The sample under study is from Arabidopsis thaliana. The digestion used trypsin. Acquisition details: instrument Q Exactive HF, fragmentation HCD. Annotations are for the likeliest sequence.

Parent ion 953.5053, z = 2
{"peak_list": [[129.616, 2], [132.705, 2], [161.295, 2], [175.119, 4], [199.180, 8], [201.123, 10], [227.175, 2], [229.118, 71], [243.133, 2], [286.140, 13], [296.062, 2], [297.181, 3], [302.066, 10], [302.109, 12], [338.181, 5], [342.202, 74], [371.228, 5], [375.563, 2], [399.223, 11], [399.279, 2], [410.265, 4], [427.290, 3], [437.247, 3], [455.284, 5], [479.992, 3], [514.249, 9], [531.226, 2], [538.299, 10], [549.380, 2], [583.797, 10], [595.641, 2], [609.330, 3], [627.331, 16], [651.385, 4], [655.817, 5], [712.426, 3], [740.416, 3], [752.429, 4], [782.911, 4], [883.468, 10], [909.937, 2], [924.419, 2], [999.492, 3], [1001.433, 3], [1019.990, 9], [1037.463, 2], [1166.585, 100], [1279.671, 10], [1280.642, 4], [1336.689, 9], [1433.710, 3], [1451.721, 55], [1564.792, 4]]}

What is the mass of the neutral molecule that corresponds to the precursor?
A neutral mass of 1904.996 Da follows from (m/z − 1.00728) × 2.

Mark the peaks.
175.12 y1, 338.18 y2, 437.25 y3, 538.30 y4, 651.39 y5, 752.43 y6, 883.47 y7, 1166.59 y10, 583.80 y10++, 1279.67 y11, 1336.69 y12, 1451.72 y13, 1564.79 y14, 782.91 y14++, 229.12 b2, 342.20 b3, 455.28 b4, 627.33 b6, 740.42 b7, 1433.71 y13-H2O, 609.33 b6-H2O, 201.12 a2, 427.29 a4, 712.43 a7, 199.18 int. LI-CO, 227.18 int. LI, 243.13 int. EL, 286.14 int. IN[+0.9840]G, 399.22 int. LIN[+0.9840]G

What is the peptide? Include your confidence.
VELIN[+0.9840]GLPADMTITVYR (prob. 0.99)

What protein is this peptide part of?
Threonine--tRNA ligase, mitochondrial 1 (THRRS, O04630), residues 231 to 247; it is shared, with other genes numbering 3.

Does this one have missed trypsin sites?
No site was missed.

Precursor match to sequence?
The expected m/z is 953.5032, making the error +2.3 ppm.

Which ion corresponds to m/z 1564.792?
Peak m/z 1564.792 -> y14: the last 14 residues (INGLPADMTITVYR), charge 1+.